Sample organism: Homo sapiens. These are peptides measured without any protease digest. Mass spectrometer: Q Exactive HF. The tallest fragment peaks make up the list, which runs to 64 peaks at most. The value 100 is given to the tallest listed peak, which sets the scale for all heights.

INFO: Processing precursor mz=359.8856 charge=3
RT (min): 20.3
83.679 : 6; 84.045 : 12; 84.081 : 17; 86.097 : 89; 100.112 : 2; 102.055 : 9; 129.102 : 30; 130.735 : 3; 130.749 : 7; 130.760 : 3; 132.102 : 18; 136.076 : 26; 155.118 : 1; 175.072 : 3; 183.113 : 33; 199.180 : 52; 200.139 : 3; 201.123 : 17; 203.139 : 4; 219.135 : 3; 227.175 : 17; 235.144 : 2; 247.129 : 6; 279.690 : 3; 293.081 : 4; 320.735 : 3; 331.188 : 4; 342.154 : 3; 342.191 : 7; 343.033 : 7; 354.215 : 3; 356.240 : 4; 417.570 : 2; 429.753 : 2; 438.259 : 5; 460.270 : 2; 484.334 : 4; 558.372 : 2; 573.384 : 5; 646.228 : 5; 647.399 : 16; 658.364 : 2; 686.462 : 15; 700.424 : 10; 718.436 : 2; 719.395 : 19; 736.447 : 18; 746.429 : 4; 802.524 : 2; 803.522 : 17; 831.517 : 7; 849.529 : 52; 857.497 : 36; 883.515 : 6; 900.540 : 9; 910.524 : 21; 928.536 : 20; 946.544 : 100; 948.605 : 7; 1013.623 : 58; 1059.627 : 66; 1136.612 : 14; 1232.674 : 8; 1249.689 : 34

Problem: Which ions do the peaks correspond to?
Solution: 946.544 = b8 | 86.097 = immonium L/I | 849.529 = y7 | 857.497 = b7-H2O | 136.076 = immonium Y | 928.536 = b8-H2O | 132.102 = y1 | 201.123 = a2 | 84.081 = immonium K-NH3 | 686.462 = y6 | 84.045 = immonium E-H2O | 102.055 = a1 | 948.605 = y8 | 438.259 = b7++ | 203.139 = y2 | 484.334 = int(KRAK) | 356.240 = int(KRA) | 279.690 = y5++ | 200.139 = int(AK) | 658.364 = b5-H2O | 558.372 = y5

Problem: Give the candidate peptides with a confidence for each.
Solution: EVYKRAKAL
Conf.: 99%

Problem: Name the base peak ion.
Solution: The annotation at m/z 946.544 is b8, which stands for the first 8 residues (EVYKRAKA), charge 1+.

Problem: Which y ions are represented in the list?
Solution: y1, y2, y5, y6, y7 and y8.

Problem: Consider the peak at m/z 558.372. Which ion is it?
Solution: At m/z 558.372: y5, corresponding to the last 5 residues (RAKAL), charge 1+.

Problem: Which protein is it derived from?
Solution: Cytokine-like nuclear factor N-PAC (GLYR1, Q49A26), residues 529 to 537.